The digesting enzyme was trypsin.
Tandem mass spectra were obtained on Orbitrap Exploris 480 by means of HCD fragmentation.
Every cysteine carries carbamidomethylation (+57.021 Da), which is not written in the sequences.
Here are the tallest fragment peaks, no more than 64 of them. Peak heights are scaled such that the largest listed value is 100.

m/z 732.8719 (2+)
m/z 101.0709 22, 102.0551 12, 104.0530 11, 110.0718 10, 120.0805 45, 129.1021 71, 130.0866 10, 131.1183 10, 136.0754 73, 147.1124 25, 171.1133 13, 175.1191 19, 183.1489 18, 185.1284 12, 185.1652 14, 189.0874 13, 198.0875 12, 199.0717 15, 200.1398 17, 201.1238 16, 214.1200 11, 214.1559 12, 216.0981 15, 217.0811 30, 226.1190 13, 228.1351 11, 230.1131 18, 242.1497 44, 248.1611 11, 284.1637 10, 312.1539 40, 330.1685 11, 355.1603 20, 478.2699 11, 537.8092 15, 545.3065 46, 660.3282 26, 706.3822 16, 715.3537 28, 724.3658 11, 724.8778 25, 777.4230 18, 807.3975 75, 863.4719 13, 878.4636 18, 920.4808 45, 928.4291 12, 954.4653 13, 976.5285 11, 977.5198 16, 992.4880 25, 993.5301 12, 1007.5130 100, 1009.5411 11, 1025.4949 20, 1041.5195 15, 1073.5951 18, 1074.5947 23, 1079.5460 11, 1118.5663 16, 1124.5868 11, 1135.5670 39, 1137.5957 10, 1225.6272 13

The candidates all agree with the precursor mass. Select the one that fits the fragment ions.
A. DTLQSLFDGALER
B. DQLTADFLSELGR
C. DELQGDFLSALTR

The answer is DTLQSLFDGALER, option A.

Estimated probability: 0.99
Marked peaks: 175.1191 = y1, 545.3065 = y5, 660.3282 = y6, 807.3975 = y7, 920.4808 = y8, 1007.5130 = y9, 1135.5670 = y10, 217.0811 = b2, 330.1685 = b3, 199.0717 = b2-H2O, 312.1539 = b3-H2O, 189.0874 = a2, 242.1497 = int(GAL), 101.0709 = imm. Q, 102.0551 = imm. E, 120.0805 = imm. F